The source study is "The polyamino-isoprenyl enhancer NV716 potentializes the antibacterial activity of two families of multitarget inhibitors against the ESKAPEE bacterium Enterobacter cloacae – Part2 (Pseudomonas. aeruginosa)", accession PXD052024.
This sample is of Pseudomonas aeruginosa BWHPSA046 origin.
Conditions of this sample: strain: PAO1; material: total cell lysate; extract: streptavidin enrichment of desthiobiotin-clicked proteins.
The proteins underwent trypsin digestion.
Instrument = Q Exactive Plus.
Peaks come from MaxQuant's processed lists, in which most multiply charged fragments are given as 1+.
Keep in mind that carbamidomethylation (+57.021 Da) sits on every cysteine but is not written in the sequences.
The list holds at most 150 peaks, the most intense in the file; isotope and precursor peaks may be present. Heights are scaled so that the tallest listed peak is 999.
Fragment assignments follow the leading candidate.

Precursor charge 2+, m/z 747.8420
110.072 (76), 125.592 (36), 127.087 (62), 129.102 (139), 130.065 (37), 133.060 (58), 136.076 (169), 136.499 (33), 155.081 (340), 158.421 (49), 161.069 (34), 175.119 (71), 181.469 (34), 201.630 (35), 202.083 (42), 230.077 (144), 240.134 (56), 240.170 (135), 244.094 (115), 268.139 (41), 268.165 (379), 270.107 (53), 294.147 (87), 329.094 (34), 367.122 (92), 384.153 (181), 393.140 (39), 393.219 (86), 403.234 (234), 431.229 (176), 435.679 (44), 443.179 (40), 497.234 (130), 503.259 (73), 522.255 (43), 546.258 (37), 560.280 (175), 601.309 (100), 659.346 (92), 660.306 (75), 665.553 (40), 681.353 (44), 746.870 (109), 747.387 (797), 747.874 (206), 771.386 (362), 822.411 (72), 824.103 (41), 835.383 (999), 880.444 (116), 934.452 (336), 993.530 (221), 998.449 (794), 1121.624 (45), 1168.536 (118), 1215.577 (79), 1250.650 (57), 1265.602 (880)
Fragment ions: {"294.147": "y2 +M[+15.9949]K", "393.219": "y3 +V", "522.255": "y4 +E", "835.383": "y7 +PSE", "998.449": "y8 +Y", "1168.536": "y10 +GI", "1265.602": "y11 +P", "230.077": "b2 +ND", "384.153": "b4 +PG", "497.234": "b5 +I", "660.306": "b6 +Y", "129.102": "y1-H2O", "771.386": "y7-CH4SO", "934.452": "y8-CH4SO", "367.122": "b4-NH3", "202.083": "a2", "127.087": "int PG-CO", "155.081": "int PG", "268.165": "int PGI", "270.107": "int DPG", "431.229": "int PGIY", "443.179": "int PSEE", "136.076": "immonium Y"}
Peptide: NDPGIYPSEEVM[+15.9949]K, confident, 99%
Modifications: oxidation on M12
Formula: C64H99N15O24S
Theoretical neutral mass: 1493.6708 Da
Mass error: -0.9 ppm
Share of listed intensity explained: 62%
Bonds covered: 8 of 12
Protein: Putrescine-binding periplasmic protein SpuD (spuD, Q9I6J1)
Residues: 328-340
Observed mass: 1493.669 Da
Order not fixed by the main ion series: N1-D2, P7-E9, M12-K13